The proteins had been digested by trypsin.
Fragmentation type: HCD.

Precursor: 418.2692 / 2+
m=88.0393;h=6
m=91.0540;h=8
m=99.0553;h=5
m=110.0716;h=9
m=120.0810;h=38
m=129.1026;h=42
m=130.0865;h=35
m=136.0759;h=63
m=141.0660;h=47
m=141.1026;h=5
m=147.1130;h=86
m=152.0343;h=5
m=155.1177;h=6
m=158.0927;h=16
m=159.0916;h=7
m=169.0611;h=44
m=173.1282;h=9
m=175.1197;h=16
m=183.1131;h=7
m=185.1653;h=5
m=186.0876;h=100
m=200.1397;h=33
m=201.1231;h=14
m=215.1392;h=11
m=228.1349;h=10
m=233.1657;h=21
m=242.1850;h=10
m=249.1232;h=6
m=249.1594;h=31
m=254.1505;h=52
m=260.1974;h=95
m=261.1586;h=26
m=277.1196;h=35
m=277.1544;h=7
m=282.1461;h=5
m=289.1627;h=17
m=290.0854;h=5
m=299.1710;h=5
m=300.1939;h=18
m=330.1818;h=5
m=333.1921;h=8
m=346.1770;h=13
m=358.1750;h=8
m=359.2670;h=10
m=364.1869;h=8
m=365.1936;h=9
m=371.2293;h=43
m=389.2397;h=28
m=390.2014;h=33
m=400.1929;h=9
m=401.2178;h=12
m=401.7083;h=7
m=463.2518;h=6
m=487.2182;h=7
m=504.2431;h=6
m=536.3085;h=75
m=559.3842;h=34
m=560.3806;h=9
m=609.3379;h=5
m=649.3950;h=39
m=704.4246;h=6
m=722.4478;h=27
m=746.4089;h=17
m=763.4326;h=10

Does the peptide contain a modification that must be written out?
No reportable modification.

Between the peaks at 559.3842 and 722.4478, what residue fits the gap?
With a residue mass of 163.0633, tyrosine (Y) matches the gap of 163.0636.

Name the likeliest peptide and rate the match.
1. IYSIVLK - 99%

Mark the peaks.
260.1974: y2+; 147.1130: y1+; 136.0759: imm Y; 129.1026: y1-H2O+; 130.0865: y1-NH3+; 559.3842: y5+; 249.1594: a2+; 722.4478: y6+; 300.1939: int(SIV); 346.1770: b3-H2O+; 359.2670: y3+; 242.1850: y2-H2O+; 364.1869: b3+; 277.1544: b2+; 704.4246: y6-H2O+

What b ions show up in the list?
b2 and b3.

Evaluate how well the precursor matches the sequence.
By calculation the m/z is 418.2680, which means an error of +2.8 ppm.

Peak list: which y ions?
y1, y2, y3, y5 and y6.